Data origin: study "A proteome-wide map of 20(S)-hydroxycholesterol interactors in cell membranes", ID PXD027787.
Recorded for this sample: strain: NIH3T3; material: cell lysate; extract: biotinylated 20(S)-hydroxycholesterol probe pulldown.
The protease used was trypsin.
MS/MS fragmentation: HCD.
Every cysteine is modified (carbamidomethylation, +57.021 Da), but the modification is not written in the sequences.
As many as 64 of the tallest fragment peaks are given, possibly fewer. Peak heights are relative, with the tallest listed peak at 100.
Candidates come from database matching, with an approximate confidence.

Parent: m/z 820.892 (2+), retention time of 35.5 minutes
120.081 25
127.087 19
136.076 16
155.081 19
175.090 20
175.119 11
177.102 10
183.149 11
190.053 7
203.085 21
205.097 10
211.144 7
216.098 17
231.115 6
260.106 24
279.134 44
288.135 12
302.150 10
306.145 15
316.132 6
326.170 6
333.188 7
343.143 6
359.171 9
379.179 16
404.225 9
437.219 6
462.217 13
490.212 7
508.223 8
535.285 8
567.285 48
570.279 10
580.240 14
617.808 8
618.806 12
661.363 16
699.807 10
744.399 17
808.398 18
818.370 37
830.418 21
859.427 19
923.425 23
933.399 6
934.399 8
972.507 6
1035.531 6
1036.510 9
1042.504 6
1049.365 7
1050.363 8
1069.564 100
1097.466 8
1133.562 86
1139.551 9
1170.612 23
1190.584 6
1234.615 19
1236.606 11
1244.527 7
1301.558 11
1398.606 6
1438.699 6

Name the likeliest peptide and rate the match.
#1 AMGFTPLDM(ox)GSLASAR (0.99)

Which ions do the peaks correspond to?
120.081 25 imm F
127.087 19 ?
136.076 16 ?
155.081 19 ?
175.090 20 a2
175.119 11 y1
177.102 10 ?
183.149 11 ?
190.053 7 ?
203.085 21 b2
205.097 10 ?
211.144 7 ?
216.098 17 ?
231.115 6 ?
260.106 24 b3
279.134 44 ?
288.135 12 internal-GFT-H2O
302.150 10 ?
306.145 15 internal-GFT
316.132 6 ?
326.170 6 internal-PLD
333.188 7 y3
343.143 6 ?
359.171 9 ?
379.179 16 ?
404.225 9 y4
437.219 6 ?
462.217 13 y9++
490.212 7 b5-H2O
508.223 8 b5
535.285 8 y11-CH4SO++
567.285 48 y11++
570.279 10 ?
580.240 14 ?
617.808 8 y12++
618.806 12 ?
661.363 16 y7
699.807 10 ?
744.399 17 y8-CH4SO
808.398 18 y8
818.370 37 ?
830.418 21 ?
859.427 19 y9-CH4SO
923.425 23 y9
933.399 6 ?
934.399 8 ?
972.507 6 y10-CH4SO
1035.531 6 ?
1036.510 9 y10
1042.504 6 ?
1049.365 7 ?
1050.363 8 ?
1069.564 100 y11-CH4SO
1097.466 8 ?
1133.562 86 y11
1139.551 9 ?
1170.612 23 y12-CH4SO
1190.584 6 ?
1234.615 19 y12
1236.606 11 ?
1244.527 7 ?
1301.558 11 ?
1398.606 6 ?
1438.699 6 y14

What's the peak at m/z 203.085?
At m/z 203.085 the ion is b2, which denotes the first 2 residues (AM), charge 1+.

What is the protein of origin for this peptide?
Metalloreductase STEAP3 (Steap3, Q8CI59), residues 184 to 199.